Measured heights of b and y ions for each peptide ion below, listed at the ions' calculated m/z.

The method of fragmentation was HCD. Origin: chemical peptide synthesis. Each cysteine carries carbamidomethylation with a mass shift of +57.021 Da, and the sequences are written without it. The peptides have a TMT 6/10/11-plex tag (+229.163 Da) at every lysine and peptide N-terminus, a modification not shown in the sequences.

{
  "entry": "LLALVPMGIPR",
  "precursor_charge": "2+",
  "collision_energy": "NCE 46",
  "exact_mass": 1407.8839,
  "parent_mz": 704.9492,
  "ions": {"175.1190": [39, "y1"], "272.1717": [44, "y2"], "343.2543": [74, "b1"], "442.2773": [8, "y4"], "456.3383": [61, "b2"], "527.3754": [100, "b3"], "640.4595": [81, "b4"], "670.3705": [17, "y6"], "739.5280": [32, "b5"], "769.4389": [10, "y7"], "882.5229": [6, "y8"], "953.5601": [14, "y9"], "1066.6442": [13, "y10"]}
}

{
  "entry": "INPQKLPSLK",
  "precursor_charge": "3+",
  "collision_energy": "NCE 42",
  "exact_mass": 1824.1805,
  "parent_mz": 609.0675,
  "ions": {"337.2259": [2, "y4++"], "343.2543": [46, "b1"], "376.2757": [56, "y1"], "457.2972": [50, "b2"], "489.3598": [26, "y2"], "520.3369": [56, "b5++"], "554.3500": [5, "b3"], "572.3969": [6, "y6++"], "576.3918": [16, "y3"], "576.8789": [22, "b6++"], "636.4262": [4, "y7++"], "668.9213": [5, "b8++"], "673.4446": [100, "y4"], "682.4086": [9, "b4"], "684.9526": [39, "y8++"], "725.4633": [4, "b9++"], "741.9741": [22, "y9++"], "786.5287": [19, "y5"], "1039.6664": [4, "b5"]}
}

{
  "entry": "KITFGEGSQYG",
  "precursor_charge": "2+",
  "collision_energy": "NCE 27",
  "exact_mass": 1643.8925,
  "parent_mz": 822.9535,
  "ions": {"239.1026": [4, "y2"], "367.1612": [3, "y3"], "503.3285": [1, "b5++"], "567.8498": [15, "b6++"], "587.4281": [6, "b1"], "596.3605": [8, "b7++"], "639.8765": [20, "b8++"], "697.2787": [3, "y7"], "700.5121": [4, "b2"], "703.9058": [100, "b9++"], "785.4375": [59, "b10++"], "844.3472": [3, "y8"], "948.6282": [8, "b4"], "1005.6497": [4, "b5"], "1058.4789": [2, "y10"], "1134.6923": [9, "b6"], "1191.7137": [5, "b7"], "1278.7458": [12, "b8"], "1406.8044": [7, "b9"]}
}

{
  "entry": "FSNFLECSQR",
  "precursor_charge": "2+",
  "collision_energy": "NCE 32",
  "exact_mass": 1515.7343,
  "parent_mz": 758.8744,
  "ions": {"175.1190": [83, "y1"], "303.1775": [11, "y2"], "377.2386": [58, "b1"], "390.2096": [15, "y3"], "464.2707": [26, "b2"], "550.2402": [71, "y4"], "578.3136": [46, "b3"], "679.2828": [24, "y5"], "725.3820": [83, "b4"], "792.3669": [15, "y6"], "838.4661": [72, "b5"], "939.4353": [25, "y7"], "967.5087": [100, "b6"], "1053.4781": [27, "y8"], "1127.5393": [33, "b7"], "1140.5103": [79, "y9"], "1214.5713": [16, "b8"]}
}

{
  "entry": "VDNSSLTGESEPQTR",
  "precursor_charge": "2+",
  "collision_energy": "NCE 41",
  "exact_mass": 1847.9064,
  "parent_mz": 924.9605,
  "ions": {"175.1190": [29, "y1"], "276.1666": [9, "y2"], "329.2386": [25, "b1"], "404.2252": [2, "y3"], "444.2656": [62, "b2"], "452.2120": [1, "y8++"], "501.2780": [100, "y4"], "558.3085": [16, "b3"], "630.3206": [6, "y5"], "645.3405": [14, "b4"], "717.3526": [20, "y6"], "732.3726": [22, "b5"], "760.8448": [1, "y14++"], "845.4566": [14, "b6"], "903.4166": [9, "y8"], "946.5043": [7, "b7"], "1003.5258": [5, "b8"], "1004.4644": [8, "y9"], "1117.5483": [4, "y10"], "1132.5684": [9, "b9"], "1204.5804": [5, "y11"], "1219.6003": [4, "b10"], "1291.6124": [4, "y12"], "1348.6429": [4, "b11"], "1405.6554": [9, "y13"], "1520.6824": [3, "y14"]}
}

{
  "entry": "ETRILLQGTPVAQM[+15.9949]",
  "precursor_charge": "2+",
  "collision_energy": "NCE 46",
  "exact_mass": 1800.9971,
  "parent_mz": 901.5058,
  "ions": {"166.0532": [100, "y1"], "294.1118": [10, "y2"], "359.2128": [57, "b1"], "365.1489": [9, "y3"], "460.2605": [23, "b2"], "542.3398": [50, "b7++"], "561.2701": [3, "y5"], "570.8505": [53, "b8++"], "616.3616": [41, "b3"], "621.3744": [33, "b9++"], "669.9008": [13, "b10++"], "719.4350": [7, "b11++"], "729.4457": [10, "b4"], "842.5297": [17, "b5"], "955.6138": [20, "b6"], "1083.6724": [13, "b7"], "1140.6938": [11, "b8"], "1241.7415": [10, "b9"], "1437.8627": [4, "b11"]}
}

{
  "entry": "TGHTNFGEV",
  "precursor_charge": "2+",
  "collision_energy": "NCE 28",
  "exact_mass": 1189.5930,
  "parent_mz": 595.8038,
  "ions": {"247.1288": [3, "y2"], "304.1503": [2, "y3"], "313.6766": [5, "b4++"], "331.2179": [1, "b1"], "370.6981": [43, "b5++"], "388.2393": [2, "b2"], "444.2323": [39, "b6++"], "451.2187": [8, "y4"], "472.7430": [47, "b7++"], "525.2983": [15, "b3"], "537.2643": [100, "b8++"], "626.3459": [9, "b4"], "666.3093": [2, "y6"], "740.3889": [12, "b5"], "887.4573": [3, "b6"], "944.4788": [3, "b7"]}
}

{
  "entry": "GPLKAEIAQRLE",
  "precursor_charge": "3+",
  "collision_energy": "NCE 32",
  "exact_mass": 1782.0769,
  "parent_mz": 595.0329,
  "ions": {"148.0604": [13, "y1"], "261.1445": [13, "y2"], "287.1917": [21, "b1"], "417.2456": [7, "y3"], "427.7968": [32, "b4++"], "463.3154": [25, "b5++"], "497.3285": [6, "b3"], "527.8367": [93, "b6++"], "584.3787": [100, "b7++"], "616.3413": [24, "y5"], "619.8973": [72, "b8++"], "643.8851": [14, "y9++"], "683.9266": [48, "b9++"], "729.4254": [42, "y6"], "748.9536": [73, "y11++"], "858.4680": [14, "y7"], "929.5051": [32, "y8"]}
}

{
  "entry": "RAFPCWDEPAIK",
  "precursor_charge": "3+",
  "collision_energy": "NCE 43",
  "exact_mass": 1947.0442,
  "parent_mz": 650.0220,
  "ions": {"193.6393": [11, "b1++"], "229.1579": [5, "b2++"], "302.6920": [10, "b3++"], "329.2285": [7, "y4++"], "351.2184": [10, "b4++"], "376.2757": [100, "y1"], "386.2713": [17, "b1"], "431.2338": [18, "b5++"], "457.3084": [6, "b2"], "489.3598": [49, "y2"], "524.2734": [3, "b6++"], "560.3969": [42, "y3"], "581.7869": [46, "b7++"], "604.3768": [11, "b3"], "646.3082": [4, "b8++"], "657.4497": [42, "y4"], "694.8346": [2, "b9++"], "701.4296": [3, "b4"], "786.4922": [4, "y5"], "861.4603": [5, "b5"], "901.5192": [2, "y6"], "1047.5396": [1, "b6"], "1162.5665": [9, "b7"], "1291.6091": [1, "b8"]}
}